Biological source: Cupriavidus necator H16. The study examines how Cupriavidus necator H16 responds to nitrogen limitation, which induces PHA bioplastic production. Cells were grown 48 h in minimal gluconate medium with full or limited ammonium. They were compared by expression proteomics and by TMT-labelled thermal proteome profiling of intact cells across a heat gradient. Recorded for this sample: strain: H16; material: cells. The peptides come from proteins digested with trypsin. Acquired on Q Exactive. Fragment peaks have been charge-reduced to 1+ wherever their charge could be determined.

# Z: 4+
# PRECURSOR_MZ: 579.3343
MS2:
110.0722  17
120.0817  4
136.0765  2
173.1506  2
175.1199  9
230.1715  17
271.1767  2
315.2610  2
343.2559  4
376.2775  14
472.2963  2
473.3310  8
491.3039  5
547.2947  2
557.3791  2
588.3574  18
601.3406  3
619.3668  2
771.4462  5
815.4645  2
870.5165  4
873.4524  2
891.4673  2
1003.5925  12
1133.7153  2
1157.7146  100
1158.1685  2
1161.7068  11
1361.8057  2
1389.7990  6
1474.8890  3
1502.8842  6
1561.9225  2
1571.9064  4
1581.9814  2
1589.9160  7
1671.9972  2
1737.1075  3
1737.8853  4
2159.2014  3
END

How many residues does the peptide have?
Residue count: 14.

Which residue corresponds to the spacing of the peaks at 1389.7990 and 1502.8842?
Peak-to-peak difference 113.0852; matches leucine or isoleucine (L/I), residue mass 113.0841.

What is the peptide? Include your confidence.
1. (+229.16)-IFEANK(+229.16)PMLSHPDK(+229.16)	0.99

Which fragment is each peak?
588.3574	y3+
110.0722	imm. H
230.1715	tag ion
376.2775	y1+
1161.7068	b6+
1589.9160	b10+
1389.7990	b8+
1502.8842	b9+
491.3039	y2+
1571.9064	b10-H2O+
120.0817	imm. F
343.2559	b1+
1474.8890	a9+
1561.9225	a10+
1361.8057	a8+
1133.7153	a6+
315.2610	a1+
619.3668	b3+

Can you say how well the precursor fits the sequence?
The m/z should be 579.3354 in theory, so the error is -1.8 ppm.

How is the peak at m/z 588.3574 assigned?
The signal at m/z 588.3574 corresponds to y3+, namely the last 3 residues (PDK), charge 1+.

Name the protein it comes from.
Potassium binding protein Kbp (lysM, Q0KCT9), residues 141 to 154.